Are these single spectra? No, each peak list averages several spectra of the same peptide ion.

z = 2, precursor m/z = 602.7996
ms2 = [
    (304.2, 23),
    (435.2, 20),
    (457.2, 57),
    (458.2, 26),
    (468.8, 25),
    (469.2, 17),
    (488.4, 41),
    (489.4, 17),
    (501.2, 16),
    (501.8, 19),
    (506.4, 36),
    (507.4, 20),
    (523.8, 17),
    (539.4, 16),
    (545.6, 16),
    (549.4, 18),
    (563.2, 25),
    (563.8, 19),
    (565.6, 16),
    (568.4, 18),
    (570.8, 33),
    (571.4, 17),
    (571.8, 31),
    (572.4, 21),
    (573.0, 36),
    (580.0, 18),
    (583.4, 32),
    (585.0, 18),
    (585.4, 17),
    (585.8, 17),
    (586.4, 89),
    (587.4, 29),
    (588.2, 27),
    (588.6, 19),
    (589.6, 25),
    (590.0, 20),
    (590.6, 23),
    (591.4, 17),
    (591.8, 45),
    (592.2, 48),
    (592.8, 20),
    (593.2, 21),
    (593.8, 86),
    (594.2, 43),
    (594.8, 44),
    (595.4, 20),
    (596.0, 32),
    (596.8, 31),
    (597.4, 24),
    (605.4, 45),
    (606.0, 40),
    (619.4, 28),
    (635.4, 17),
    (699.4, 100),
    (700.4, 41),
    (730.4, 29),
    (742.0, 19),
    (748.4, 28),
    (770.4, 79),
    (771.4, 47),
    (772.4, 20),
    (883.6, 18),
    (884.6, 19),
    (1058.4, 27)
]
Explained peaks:
m/z 304.2: b3-H2O
m/z 435.2: b4
m/z 457.2: y3
m/z 506.4: b5
m/z 523.8: y8^2
m/z 586.4: y4
m/z 587.4: y4 iso1
m/z 593.8: precursor-H2O^2
m/z 619.4: b6
m/z 699.4: y5
m/z 700.4: y5 iso1
m/z 730.4: b7-H2O
m/z 748.4: b7
m/z 770.4: y6
m/z 771.4: y6 iso1
m/z 883.6: y7
Sequence: GTYLALEYM(ox)K
Confidence: very high
PTMs: oxidation on M9 | Formula: C55H85N11O17S | Cleavages seen: 6 of 9 | Order not shown by the fragments: G1-T2, Y8-K10

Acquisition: The material is from Danio rerio. Fragmentation mode: CID. Fragment masses are of low resolution, good to about 0.5 m/z.